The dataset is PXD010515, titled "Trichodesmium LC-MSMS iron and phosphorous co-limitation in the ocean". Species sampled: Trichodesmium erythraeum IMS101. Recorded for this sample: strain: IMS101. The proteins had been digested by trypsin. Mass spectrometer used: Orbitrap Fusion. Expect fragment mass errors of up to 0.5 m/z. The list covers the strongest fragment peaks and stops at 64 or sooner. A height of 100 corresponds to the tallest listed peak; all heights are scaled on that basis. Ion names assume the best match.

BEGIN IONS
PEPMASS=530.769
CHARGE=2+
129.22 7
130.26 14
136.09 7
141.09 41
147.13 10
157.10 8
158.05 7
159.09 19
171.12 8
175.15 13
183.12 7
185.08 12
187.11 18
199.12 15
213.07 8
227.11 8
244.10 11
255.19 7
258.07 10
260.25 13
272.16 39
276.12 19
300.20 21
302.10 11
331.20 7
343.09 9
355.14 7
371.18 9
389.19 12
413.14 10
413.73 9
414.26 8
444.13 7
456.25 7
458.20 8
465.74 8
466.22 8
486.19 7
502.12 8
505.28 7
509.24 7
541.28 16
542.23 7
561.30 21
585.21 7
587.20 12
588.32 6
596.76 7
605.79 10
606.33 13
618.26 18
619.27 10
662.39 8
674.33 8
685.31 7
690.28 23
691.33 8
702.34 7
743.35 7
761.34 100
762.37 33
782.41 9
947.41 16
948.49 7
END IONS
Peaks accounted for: 147.13 y1 +K; 260.25 y2 +L; 389.19 y3 +E; 561.30 y5 +GD; 690.28 y6 +E; 761.34 y7 +A; 947.41 y8 +W; 300.20 b2 +LW; 371.18 b3 +A; 486.19 y4-H2O; 743.35 y7-H2O; 272.16 a2; 343.09 a3; 159.09 imm W; 691.33 y6 iso1; 762.37 y7 iso1; 948.49 y8 iso1
Rank 1: LWAEGDELK
P(correct): 0.99
PTMs: none
Molecular formula: C48H73N11O16
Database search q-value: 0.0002
Source protein: AMP-dependent synthetase and ligase (Tery_3820, Q10Y10)